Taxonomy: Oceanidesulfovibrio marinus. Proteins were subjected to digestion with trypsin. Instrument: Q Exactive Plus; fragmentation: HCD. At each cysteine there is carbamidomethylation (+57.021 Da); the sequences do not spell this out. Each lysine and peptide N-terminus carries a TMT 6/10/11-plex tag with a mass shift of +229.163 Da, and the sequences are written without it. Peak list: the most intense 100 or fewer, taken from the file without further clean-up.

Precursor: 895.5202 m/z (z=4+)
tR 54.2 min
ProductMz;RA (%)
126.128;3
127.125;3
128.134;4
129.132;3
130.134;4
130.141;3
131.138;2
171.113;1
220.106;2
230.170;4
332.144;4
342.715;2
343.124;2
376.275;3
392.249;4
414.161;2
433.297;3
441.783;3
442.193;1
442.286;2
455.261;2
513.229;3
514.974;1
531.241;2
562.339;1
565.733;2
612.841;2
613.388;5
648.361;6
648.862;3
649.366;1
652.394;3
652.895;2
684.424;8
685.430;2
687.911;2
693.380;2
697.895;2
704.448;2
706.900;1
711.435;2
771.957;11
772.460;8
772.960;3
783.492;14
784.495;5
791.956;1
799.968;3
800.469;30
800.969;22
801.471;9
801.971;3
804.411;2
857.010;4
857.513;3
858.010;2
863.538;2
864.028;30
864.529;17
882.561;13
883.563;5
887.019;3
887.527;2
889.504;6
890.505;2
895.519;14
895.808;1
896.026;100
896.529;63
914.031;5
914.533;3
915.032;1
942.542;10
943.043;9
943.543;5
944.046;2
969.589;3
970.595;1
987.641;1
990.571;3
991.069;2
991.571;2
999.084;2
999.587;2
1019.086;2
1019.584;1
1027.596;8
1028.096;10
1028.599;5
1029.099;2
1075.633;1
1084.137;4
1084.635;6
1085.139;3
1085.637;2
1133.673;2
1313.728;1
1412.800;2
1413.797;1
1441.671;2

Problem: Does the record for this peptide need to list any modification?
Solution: Yes. What should be reported: deamidation on N9.

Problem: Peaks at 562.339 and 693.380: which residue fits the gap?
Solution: The match is methionine (M): gap 131.041, residue mass 131.040.

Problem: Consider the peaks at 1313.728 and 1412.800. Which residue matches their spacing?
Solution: The match is valine (V): gap 99.072, residue mass 99.068.

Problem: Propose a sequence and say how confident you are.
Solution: GNLVAVVSN[+0.9840]GTAVLGLGNIGPAAGKPVMEGK [fairly confident]

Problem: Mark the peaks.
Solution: reporter 126.128; reporter 127.125; reporter 128.134; reporter 129.132; reporter 130.134; reporter 130.141; reporter 131.138; int. VA 171.113; whole tag 230.170; y1+ 376.275; y2+ 433.297; y11+++ 514.974; y3+ 562.339; b4+ 613.388; y8++ 652.394; y8++ 13C 652.895; b5+ 684.424; int. KPVM 685.430; y9++ 687.911; y4+ 693.380; y11++ 771.957; y11++ 13C 772.460; y11++ 13C2 772.960; b6+ 783.492; b6+ 13C 784.495; y12-NH3++ 791.956; y12++ 800.469; y12++ 13C 800.969; y12++ 13C2 801.471; y12++ 13C3 801.971; y13++ 857.010; y13++ 13C 857.513; y13++ 13C2 858.010; b7+ 882.561; b7+ 13C 883.563; y6+ 889.504; y6+ 13C 890.505; prec++++ 895.519; y14++ 914.031; y14++ 13C 914.533; y14++ 13C2 915.032; y15++ 942.542; y15++ 13C 943.043; y15++ 13C2 943.543; y15++ 13C3 944.046; b8+ 969.589; b8+ 13C 970.595; y16-NH3++ 990.571; y16-NH3++ 13C 991.069; y16-NH3++ 13C2 991.571; y16++ 999.084; y16++ 13C 999.587; y17-NH3++ 1019.086; y17-NH3++ 13C 1019.584; y17++ 1027.596; y17++ 13C 1028.096; y17++ 13C2 1028.599; y17++ 13C3 1029.099; y18-NH3++ 1075.633; y18++ 1084.137; y18++ 13C 1084.635; y18++ 13C2 1085.139; y18++ 13C3 1085.637; y19++ 1133.673; b12+ 1313.728; b13+ 1412.800; b13+ 13C 1413.797

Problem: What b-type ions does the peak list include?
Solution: b4, b5, b6, b7, b8, b12 and b13.

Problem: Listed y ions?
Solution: y1, y2, y3, y4, y6, y8, y9, y11, y12, y13, y14, y15, y16, y17, y18 and y19.